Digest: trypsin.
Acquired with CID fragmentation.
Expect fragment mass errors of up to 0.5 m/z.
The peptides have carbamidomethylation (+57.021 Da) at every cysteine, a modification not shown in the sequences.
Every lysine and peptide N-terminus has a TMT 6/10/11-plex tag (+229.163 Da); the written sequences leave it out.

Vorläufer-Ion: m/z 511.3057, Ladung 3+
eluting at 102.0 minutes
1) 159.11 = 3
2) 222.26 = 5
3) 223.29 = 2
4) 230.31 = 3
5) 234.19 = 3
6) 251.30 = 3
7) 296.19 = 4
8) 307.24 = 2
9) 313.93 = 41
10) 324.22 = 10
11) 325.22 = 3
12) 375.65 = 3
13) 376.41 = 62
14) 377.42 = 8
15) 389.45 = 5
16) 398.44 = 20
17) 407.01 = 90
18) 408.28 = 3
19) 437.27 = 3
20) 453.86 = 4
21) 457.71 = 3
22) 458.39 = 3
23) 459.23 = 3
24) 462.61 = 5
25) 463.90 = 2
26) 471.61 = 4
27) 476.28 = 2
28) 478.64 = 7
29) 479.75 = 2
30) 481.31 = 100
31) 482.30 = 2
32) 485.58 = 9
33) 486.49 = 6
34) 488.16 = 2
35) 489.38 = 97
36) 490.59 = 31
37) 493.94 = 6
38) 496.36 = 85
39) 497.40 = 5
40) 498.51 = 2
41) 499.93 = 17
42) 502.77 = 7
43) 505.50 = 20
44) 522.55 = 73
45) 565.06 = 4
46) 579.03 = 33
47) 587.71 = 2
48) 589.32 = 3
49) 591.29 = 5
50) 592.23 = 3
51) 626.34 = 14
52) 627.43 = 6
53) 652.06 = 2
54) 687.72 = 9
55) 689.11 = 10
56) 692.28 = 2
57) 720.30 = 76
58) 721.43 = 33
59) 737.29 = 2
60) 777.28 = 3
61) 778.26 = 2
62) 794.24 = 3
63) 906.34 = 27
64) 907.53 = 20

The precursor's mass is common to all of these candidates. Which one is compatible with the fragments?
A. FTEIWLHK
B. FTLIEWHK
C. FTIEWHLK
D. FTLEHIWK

Option C, FTIEWHLK. Matches (b and y ions) = 9 for A, 6 for B, 12 for C and 9 for D.

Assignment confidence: 99%
Fragment ions: [(159.11, "immonium W"), (313.93, "y3++"), (376.41, "y1"), (377.42, "y1 isotope"), (398.44, "y4-NH3++"), (407.01, "y4++"), (453.86, "b5++"), (489.38, "y2"), (505.50, "prec-H2O+++"), (522.55, "b6++"), (579.03, "b7++"), (591.29, "b3"), (592.23, "b3 isotope"), (626.34, "y3"), (627.43, "y3 isotope"), (720.30, "b4"), (721.43, "b4 isotope"), (906.34, "b5"), (907.53, "b5 isotope")]